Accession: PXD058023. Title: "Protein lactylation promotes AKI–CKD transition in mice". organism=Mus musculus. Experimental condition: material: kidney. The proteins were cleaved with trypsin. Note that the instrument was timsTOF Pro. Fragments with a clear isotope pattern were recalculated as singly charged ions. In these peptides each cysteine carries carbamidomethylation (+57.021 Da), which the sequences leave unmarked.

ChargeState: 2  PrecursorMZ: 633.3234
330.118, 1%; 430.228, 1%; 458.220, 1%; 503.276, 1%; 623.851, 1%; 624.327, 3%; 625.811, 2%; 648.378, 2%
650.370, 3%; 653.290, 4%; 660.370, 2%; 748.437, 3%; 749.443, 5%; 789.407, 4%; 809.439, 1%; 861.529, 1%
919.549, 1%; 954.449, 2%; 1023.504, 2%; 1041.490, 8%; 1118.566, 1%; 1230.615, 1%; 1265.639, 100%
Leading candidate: FDK(hib)EDEIRK
Assignment confidence: very weak, 35%
Lower-ranked matches: another sequence or form, moderate, 65%
What each peak is: 624.327 -> prec-H2O^2, 660.370 -> y5, 789.407 -> y6, 1118.566 -> y8, 1265.639 -> prec